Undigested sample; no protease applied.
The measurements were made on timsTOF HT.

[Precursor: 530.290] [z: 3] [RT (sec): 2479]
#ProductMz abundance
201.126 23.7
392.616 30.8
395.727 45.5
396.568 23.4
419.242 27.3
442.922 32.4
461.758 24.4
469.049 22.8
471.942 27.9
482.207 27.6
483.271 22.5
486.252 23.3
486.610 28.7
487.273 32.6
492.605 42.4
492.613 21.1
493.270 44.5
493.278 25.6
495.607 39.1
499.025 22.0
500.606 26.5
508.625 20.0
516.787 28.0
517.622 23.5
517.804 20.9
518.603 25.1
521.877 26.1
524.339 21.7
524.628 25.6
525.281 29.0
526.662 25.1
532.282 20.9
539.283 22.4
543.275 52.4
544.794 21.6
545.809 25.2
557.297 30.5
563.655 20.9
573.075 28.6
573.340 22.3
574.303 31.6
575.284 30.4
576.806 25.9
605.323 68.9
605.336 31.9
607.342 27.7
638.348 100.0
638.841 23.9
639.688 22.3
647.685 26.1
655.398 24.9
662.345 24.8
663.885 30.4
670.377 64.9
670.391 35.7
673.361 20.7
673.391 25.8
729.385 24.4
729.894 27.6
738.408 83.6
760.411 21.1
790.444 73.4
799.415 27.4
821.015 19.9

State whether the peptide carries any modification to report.
Yes, the peptide bears acetylation on the N-terminus.

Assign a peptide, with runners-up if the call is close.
{"[+42.0106]-ASLKDLEGKWRLM": "near certain, 99%"}

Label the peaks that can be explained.
419.242: y3, 605.323: y4, 790.444: y6, 395.727: y6^2+, 516.787: y8^2+, 574.303: y9^2+, 638.348: y10^2+, 738.408: y12^2+, 492.605: y12^3+, 557.297: b5, 670.377: b6, 799.415: b7, 729.894: y12-NH3^2+, 539.283: b5-H2O, 576.806: b10-H2O^2+